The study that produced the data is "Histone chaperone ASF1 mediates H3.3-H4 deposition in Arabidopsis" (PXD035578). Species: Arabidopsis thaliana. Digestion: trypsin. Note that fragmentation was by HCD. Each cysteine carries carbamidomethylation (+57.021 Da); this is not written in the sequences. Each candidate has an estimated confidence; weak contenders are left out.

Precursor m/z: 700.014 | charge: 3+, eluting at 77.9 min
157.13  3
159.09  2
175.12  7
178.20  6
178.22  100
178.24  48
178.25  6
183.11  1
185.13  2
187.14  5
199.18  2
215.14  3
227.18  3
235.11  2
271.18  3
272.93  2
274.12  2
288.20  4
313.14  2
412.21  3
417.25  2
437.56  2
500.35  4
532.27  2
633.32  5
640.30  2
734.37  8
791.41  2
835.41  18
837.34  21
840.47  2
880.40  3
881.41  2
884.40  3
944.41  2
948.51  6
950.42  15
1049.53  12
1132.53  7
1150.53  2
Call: YRDTEGDLVTITTTDELR, 0.99
Formula: C88H144N24O35
Calculated monoisotopic mass: 2097.0226 Da
Matched intensity: 32%
Backbone bonds with an ion: 10 of 17
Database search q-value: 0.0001
Measured neutral mass: 2097.020 Da
Order taken from the database: Y1-D7, V9-T10
Fragment annotation: 175.12 y1, 271.18 y2-NH3, 288.20 y2, 417.25 y3, 532.27 y4, 633.32 y5, 734.37 y6, 835.41 y7, 837.34 b7, 881.41 y16-NH3++, 948.51 y8, 950.42 b8, 1132.53 b10-H2O, 1150.53 b10